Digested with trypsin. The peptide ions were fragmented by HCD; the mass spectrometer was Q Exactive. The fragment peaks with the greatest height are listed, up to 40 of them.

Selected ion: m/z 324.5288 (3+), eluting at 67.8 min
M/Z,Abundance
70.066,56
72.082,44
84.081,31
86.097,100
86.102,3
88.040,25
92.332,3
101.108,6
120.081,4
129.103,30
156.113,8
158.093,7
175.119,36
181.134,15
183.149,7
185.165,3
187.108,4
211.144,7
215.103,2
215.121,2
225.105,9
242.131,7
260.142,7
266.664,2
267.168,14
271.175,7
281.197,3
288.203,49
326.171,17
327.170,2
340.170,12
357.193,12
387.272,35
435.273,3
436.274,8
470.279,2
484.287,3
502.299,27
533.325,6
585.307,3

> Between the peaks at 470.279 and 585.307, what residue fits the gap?
The peaks are 115.028 apart, matching aspartate (D) with residue mass 115.027.

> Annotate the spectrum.
y1 +R (175.119), y2 +L (288.203), y3 +V (387.272), y4 +D (502.299), b2 +KM (260.142), b3 +P (357.193), b4 +L (470.279), b5 +D (585.307), y1-NH3 (158.093), y2-NH3 (271.175), y4-H2O (484.287), b2-H2O (242.131), b3-NH3 (340.170), a1 (101.108), internal PL-CO (183.149), internal DV-CO (187.108), internal PL (211.144), internal DV (215.103), internal PLD (326.171), imm. P (70.066), imm. V (72.082), imm. K-NH3 (84.081), imm. L/I (86.097), imm. D (88.040)

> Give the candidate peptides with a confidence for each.
KMPLDVLR
ID confidence: 99%

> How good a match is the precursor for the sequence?
Error +1.2 ppm vs. calculated m/z 324.5284.

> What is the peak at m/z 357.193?
m/z 357.193, ion b3, the first 3 residues (KMP), charge 1+.